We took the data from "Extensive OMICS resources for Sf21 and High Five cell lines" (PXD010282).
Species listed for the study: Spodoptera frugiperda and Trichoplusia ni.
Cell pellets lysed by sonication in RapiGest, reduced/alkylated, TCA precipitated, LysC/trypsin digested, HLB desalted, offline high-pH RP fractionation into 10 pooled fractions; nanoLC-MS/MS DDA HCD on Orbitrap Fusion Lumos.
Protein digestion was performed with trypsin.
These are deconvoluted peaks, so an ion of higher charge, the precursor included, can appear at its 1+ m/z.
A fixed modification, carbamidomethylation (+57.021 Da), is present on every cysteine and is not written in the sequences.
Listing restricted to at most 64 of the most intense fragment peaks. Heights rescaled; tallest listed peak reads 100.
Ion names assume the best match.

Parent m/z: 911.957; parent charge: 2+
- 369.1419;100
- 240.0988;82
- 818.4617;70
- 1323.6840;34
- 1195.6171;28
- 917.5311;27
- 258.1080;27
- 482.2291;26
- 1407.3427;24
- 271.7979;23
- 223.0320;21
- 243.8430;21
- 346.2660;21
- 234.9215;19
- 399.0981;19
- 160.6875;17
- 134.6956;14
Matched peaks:
818.4617,y7
917.5311,y8 +V
1195.6171,y10 +DY
1323.6840,y11 +Q
258.1080,b2 +EQ
240.0988,b2-H2O
369.1419,b3-H2O
482.2291,b4-H2O
Best match: EQEIQDYVSQITELK (confidence 0.90)
Calculated mass: 1821.8996 Da
Explained intensity: 69%
Bond coverage: 5 of 14
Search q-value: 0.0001
Measured neutral mass: 1821.899 Da
Order not shown by the fragments: E1-Q2, E3-I4, D6-Y7, S9-K15